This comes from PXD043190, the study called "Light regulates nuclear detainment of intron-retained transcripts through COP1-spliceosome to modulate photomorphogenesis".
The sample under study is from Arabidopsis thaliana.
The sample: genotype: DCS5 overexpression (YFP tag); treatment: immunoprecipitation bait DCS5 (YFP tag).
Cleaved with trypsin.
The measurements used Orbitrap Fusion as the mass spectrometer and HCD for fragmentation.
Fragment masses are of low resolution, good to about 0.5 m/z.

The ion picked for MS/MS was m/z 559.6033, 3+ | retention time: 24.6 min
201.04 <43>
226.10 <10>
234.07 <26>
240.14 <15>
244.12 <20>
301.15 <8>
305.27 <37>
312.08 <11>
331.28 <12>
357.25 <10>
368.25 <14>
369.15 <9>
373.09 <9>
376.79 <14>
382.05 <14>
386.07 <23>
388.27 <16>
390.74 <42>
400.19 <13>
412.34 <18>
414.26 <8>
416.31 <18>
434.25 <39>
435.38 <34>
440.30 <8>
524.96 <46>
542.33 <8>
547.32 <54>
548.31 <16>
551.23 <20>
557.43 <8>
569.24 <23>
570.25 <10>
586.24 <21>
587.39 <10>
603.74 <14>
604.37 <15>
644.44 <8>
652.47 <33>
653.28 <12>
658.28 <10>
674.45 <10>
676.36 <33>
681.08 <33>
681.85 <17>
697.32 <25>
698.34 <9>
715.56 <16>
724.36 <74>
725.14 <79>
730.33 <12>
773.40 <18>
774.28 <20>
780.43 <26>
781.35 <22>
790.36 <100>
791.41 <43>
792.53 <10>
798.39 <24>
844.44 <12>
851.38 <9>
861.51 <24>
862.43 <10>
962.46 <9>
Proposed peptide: EAEKEQTANELEASK - secure, 99%
Mods: none
Monoisotopic mass: 1675.7901 Da
Precursor mass error: -1.2 ppm
Matched intensity: 39%
Cleavages seen: 10 of 14
Specificity: one end was not made by the enzyme
Order taken from the database: E1-A2, K4-Q6, S14-K15
Fragment matches:
ion	m/z
b2	201.04
y2	234.07
y3	305.27
b3-H2O	312.08
y4	434.25
y5	547.32
y5+i	548.31
b5-H2O	569.24
y12²⁺	674.45
y6	676.36
b6-H2O	697.32
y7-NH3	773.40
y7	790.36
y7+i	791.41
b7-H2O	798.39
y8-NH3	844.44
y8	861.51
y8+i	862.43
y9	962.46